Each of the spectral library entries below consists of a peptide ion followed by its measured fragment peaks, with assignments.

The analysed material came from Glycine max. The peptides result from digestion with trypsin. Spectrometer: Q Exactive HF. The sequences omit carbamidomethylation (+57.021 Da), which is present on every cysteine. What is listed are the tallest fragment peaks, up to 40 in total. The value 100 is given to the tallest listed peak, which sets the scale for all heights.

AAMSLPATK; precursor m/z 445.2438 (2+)
70.0659/17 = immonium P, 72.0815/44, 74.0606/7 = immonium T, 84.0449/12, 84.0813/21 = immonium K-NH3, 86.0968/100 = immonium L/I, 101.0711/5, 102.0554/8, 104.0532/55 = immonium M, 110.0713/6,
115.0867/44 = a(2), 120.0807/20, 127.0863/9, 129.1022/32 = y(1)-H2O, 130.0861/11 = y(1)-NH3, 136.0755/11, 143.0813/24 = b(2), 143.1178/8, 147.1126/23 = y(1), 169.0964/6 = internal PA,
171.1489/7, 175.0891/8, 175.1187/9, 201.1228/9 = internal SL, 219.0795/6 = internal MS, 221.1282/6, 246.1807/6, 248.1603/11 = y(2), 270.1443/8 = internal PAT, 286.1381/7,
317.2177/6, 359.0277/14, 398.2400/5 = y(4)-H2O, 409.2913/10, 416.2486/48 = y(4), 427.3022/12, 529.3357/7 = y(5), 531.3152/7, 616.3660/22 = y(6), 747.4030/6 = y(7)
Probability: 99%

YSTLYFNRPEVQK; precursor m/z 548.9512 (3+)
119.0494/8, 120.0810/6 = immonium F, 129.1023/15 = y(1)-H2O, 130.0864/10 = y(1)-NH3, 136.0757/100 = immonium Y, 141.0657/3, 147.1128/13 = y(1), 159.0766/8, 159.0919/3, 178.0861/11,
187.0712/8, 187.1441/20 = internal TL-CO, 189.0867/4 = internal ST, 215.1390/7 = internal TL, 223.1077/19 = a(2), 233.0919/5 = b(2)-H2O, 239.0948/6, 240.1342/4, 248.1603/4, 249.1598/5,
251.1026/5 = b(2), 257.1612/5 = y(2)-H2O, 258.1438/8 = y(2)-NH3, 275.1711/5 = y(2), 283.1437/4, 284.1611/8, 302.0981/4, 334.1388/5 = b(3)-H2O, 399.7574/5, 531.3523/5,
590.8091/6 = y(9) 2+, 600.3364/4 = y(5), 701.4526/7, 798.5081/10, 807.3770/4, 840.4648/4, 870.4765/8 = y(7), 871.4669/5, 1017.5475/10 = y(8), 1180.6097/9 = y(9)
Probability: 99%

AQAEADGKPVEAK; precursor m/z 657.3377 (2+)
101.0717/4 = immonium Q, 129.1022/37 = y(1)-H2O, 130.0863/11 = y(1)-NH3, 147.1129/15 = y(1), 149.0062/5, 155.0812/9, 166.0498/14, 172.1078/4 = a(2), 173.0927/5 = internal AE-CO, 175.1194/6,
183.0762/40 = b(2)-NH3, 186.1241/6 = internal GK, 195.0112/6, 197.1277/4 = internal PV, 200.1028/100 = b(2), 201.0866/21 = internal AE, 210.0244/21, 218.1498/23 = y(2), 237.0324/99, 254.1122/5 = b(3)-NH3,
271.1397/29 = b(3), 272.1215/3 = internal AEA, 283.1398/4, 312.1200/4, 326.1755/11, 329.1828/5 = y(3)-H2O, 341.2163/3, 347.1929/4 = y(3), 383.1533/4 = b(4)-NH3, 543.3136/45 = y(5),
558.7919/4, 593.3029/21, 594.2984/10, 613.3036/10 = y(12)-NH3 2+, 728.4307/19 = y(7), 843.4521/14 = y(8), 914.4860/15 = y(9), 1043.5304/10 = y(10), 1114.5651/18 = y(11), 1115.5541/16
Probability: 99%

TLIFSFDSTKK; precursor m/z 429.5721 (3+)
101.0714/17, 110.0719/7, 112.1124/5, 120.0810/99 = immonium F, 129.1023/32 = y(1)-H2O, 130.0651/8, 130.0862/7 = y(1)-NH3, 136.0759/9, 142.1225/6, 143.1176/13,
147.1125/11 = y(1), 157.1338/2, 159.0918/8, 166.0871/9, 169.1337/3, 173.1284/2, 175.1189/5, 187.1441/100 = a(2), 197.1286/5 = b(2)-H2O, 199.1803/11 = internal LI-CO,
201.1234/7, 207.1129/14 = internal FS-CO, 215.1393/23 = b(2), 227.1755/2 = internal LI, 230.1503/6 = internal TK, 233.1646/24 = internal IF-CO, 235.1084/12 = internal FS, 244.1652/2, 261.1600/8 = internal IF, 275.2072/5 = y(2),
350.1349/5 = internal SFD, 376.2567/5 = y(3), 463.2862/7 = y(4), 480.2455/3 = y(8) 2+, 578.3129/11 = y(5), 607.2821/6, 725.3767/10 = y(6), 812.4116/23 = y(7), 959.4858/11 = y(8), 960.4764/5
Probability: 99%

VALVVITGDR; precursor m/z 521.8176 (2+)
84.0814/4, 86.0969/100 = immonium L/I, 88.0399/8 = immonium D, 129.1024/5, 136.0756/28, 141.1019/5, 143.1178/19 = a(2), 145.0968/6, 155.1176/7, 157.1341/4 = internal AL-CO,
171.1126/43 = b(2), 173.0917/6, 175.1188/28 = y(1), 183.1127/9, 185.1288/5 = internal AL, 185.1646/30 = internal LV-CO, 199.1438/4 = internal VV, 199.1798/4, 200.1391/58, 213.1595/16 = internal LV,
228.1341/17, 239.1752/9, 284.1964/35 = b(3), 341.2173/5, 345.2231/5, 347.1672/6 = y(3), 355.2679/5 = a(4), 383.2646/9 = b(4), 448.2150/15 = y(4), 492.2942/5,
561.2985/27 = y(5), 588.3081/10, 660.3665/49 = y(6), 701.3920/16, 704.3666/4, 705.3745/7, 759.4347/24 = y(7), 814.4764/25, 872.5164/10 = y(8), 943.5589/5 = y(9)
Probability: 99%